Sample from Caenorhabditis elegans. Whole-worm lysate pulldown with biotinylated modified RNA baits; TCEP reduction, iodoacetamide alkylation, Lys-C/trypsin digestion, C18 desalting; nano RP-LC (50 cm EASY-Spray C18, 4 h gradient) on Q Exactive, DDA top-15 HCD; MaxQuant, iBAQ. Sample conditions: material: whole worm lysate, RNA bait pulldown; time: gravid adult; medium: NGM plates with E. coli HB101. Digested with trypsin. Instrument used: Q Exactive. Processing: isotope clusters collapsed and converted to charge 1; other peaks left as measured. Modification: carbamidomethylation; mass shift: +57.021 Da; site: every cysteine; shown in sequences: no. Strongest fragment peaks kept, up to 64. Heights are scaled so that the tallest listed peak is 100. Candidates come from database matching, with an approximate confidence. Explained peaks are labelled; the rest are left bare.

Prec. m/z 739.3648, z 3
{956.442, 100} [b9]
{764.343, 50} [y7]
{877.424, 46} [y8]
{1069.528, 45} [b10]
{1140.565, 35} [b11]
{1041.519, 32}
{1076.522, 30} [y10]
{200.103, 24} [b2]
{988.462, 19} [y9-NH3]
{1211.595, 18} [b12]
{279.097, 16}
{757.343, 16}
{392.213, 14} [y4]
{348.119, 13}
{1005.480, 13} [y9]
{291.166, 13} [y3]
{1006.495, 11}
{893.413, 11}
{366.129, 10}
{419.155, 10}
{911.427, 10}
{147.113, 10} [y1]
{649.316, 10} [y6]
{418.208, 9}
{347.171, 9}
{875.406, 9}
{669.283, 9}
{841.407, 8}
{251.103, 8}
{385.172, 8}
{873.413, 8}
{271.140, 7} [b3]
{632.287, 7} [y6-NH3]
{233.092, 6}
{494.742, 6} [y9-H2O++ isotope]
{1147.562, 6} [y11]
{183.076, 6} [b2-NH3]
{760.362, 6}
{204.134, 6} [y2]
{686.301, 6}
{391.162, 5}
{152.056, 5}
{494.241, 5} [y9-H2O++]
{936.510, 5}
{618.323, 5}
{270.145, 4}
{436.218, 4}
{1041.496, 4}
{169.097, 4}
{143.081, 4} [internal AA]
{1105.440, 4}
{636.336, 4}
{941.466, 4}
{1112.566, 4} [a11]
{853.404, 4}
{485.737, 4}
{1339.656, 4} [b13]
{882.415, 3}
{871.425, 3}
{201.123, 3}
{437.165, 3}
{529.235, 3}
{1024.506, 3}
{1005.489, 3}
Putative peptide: AQAVRDAEDLAAQLDQETSGK (99%)
Mods: none
Calculated monoisotopic mass: 2215.0717 Da
Precursor mass error: +0.4 ppm
Cleavages seen: 13 of 20
Stretches of unproven order: A1-Q2, V4-D9, Q16-E17